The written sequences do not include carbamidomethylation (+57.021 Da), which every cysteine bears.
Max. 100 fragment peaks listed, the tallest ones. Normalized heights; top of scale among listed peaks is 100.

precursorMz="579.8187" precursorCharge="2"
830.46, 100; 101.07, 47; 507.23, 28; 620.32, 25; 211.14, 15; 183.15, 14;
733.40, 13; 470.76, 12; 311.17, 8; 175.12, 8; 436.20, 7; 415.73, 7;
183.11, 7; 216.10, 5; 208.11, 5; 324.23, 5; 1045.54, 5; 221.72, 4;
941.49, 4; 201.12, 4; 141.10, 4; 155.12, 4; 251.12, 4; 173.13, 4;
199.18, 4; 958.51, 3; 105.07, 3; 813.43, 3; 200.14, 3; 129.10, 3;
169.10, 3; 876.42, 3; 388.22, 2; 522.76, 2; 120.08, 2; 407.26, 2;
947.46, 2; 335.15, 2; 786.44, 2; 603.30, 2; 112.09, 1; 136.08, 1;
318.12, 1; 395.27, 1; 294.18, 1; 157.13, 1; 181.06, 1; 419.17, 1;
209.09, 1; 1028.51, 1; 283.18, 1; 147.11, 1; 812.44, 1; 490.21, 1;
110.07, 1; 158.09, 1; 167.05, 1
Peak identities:
  101.07 immonium Q
  112.09 immonium R-NH3
  158.09 y1-NH3
  173.13 a2
  175.12 y1
  183.11 b2-H2O
  183.15 internal PL-CO
  201.12 b2
  211.14 internal PL
  216.10 internal SQ
  311.17 b3-H2O
  318.12 y2-NH3
  324.23 internal PLI
  335.15 y2
  395.27 internal PLIA
  415.73 y7^2+
  419.17 y3-NH3
  436.20 y3
  470.76 y8-H2O^2+
  490.21 y4-NH3
  507.23 y4
  620.32 y5
  733.40 y6
  812.44 y7-H2O
  813.43 y7-NH3
  830.46 y7
  941.49 y8-NH3
  958.51 y8
  1028.51 y9-NH3
  1045.54 y9
Shortlist:
1) LSQPLIATCR (very strong, 99%)
Modified residues: only the fixed ones; Precursor mass error: +0.1 ppm; Intensity explained: 83%; Backbone bonds with an ion: 9 of 9; Residues the ladder does not order: none

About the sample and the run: Species: Homo sapiens. The sample: material: liver tissue; method: LC-MS/MS, Q Exactive HF. Fragmentation = HCD.